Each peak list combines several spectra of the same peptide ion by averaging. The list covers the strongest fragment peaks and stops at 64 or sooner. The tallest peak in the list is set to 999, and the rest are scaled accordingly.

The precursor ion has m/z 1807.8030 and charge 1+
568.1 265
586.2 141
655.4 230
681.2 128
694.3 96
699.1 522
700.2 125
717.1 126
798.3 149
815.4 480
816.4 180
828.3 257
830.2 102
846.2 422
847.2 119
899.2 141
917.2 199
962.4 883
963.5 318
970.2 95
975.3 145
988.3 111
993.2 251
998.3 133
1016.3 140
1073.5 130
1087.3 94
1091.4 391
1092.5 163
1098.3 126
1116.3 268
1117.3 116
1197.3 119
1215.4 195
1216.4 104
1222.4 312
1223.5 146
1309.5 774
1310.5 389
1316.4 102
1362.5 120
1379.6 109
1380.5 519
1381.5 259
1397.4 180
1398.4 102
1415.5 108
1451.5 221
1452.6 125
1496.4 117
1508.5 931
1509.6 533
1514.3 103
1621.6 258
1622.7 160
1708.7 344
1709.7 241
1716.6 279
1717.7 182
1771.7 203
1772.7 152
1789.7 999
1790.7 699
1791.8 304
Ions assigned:
  815.4 y_6
  962.4 y_7 +F
  1091.4 y_8 +E
  1222.4 y_9 +M
  1309.5 y_10 +S
  1380.5 y_11 +A
  1451.5 y_12 +A
  1508.5 y_13 +G
  1621.6 y_14 +I
  1708.7 y_15 +S
  586.2 b_7
  717.1 b_8 +M
  846.2 b_9 +E
  1415.5 b_13
  798.3 y_6-NH3
  1362.5 y_11-H2O
  699.1 b_8-H2O
  828.3 b_9-H2O
  975.3 b_10-H2O
  1397.4 b_13-H2O
  1789.7 precursor-H2O
  700.2 b_8-H2O isotope
  816.4 y_6 isotope
  847.2 b_9 isotope
  963.5 y_7 isotope
  1092.5 y_8 isotope
  1223.5 y_9 isotope
  1310.5 y_10 isotope
  1381.5 y_11 isotope
  1398.4 b_13-H2O isotope
  1452.6 y_12 isotope
  1509.6 y_13 isotope
  1622.7 y_14 isotope
  1709.7 y_15 isotope
Peptide: [+42.0106]-GSIGAASMEFC[+57.0215]FDVFK (almost certain)
Bond coverage: 11 of 15 | Protein: Ovalbumin (SERPINB14, P01012) | Protein positions: 2-17 | Protein's organism: Gallus gallus | Order not fixed by the main ion series: C11-D13, V14-K16

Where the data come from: Sample organism: Gallus gallus. Peptides were fragmented with CID. Fragment tolerance: 0.5 m/z.